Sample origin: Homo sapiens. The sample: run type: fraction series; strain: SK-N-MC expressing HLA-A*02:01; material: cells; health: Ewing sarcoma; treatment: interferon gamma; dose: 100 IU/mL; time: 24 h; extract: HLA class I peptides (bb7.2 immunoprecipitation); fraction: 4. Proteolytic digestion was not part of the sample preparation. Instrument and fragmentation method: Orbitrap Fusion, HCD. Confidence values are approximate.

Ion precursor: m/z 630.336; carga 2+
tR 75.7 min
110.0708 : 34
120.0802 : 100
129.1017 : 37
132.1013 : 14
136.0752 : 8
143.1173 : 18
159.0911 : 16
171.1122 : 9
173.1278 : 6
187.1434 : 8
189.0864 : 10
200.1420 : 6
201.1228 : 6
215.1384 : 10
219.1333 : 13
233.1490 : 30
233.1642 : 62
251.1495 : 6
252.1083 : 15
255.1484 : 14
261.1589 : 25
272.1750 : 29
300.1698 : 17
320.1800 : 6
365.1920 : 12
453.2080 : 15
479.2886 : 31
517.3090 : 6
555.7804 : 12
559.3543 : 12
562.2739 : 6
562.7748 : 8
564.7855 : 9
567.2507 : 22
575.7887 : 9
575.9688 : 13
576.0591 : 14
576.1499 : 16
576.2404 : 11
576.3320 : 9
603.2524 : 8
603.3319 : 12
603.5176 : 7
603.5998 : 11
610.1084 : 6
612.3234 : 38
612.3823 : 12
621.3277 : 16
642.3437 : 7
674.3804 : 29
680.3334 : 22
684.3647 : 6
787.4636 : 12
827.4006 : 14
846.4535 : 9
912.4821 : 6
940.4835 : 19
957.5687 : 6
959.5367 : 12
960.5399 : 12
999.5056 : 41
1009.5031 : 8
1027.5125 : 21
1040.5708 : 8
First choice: FLSDIHNISTL, probability 99%
Formula: C57H90N14O18
Calculated monoisotopic mass: 1258.6558 Da
Matched intensity: 48%
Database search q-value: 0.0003
From protein: 5'-3' exoribonuclease 1 (XRN1, Q8IZH2)
Residues: 488-498
Order not shown by the fragments: F1-L2, D4-I5, H6-N7
Matched peaks:
imm. H 110.07
imm. F 120.08
y(1) 132.10
int. LS-CO 173.13
int. ST 189.09
int. LS 201.12
y(2)-H2O 215.14
y(2) 233.15
a(2) 233.16
int. IH 251.15
int. HN 252.11
b(2) 261.16
y(3) 320.18
int. IHN 365.19
int. SDIH 453.21
b(10)-H2O++ 555.78
b(10)++ 564.79
p-H2O++ 621.33
y(6) 684.36
b(7) 827.40
y(8) 912.48
b(8) 940.48
y(9) 999.51
b(9)-H2O 1009.50
b(9) 1027.51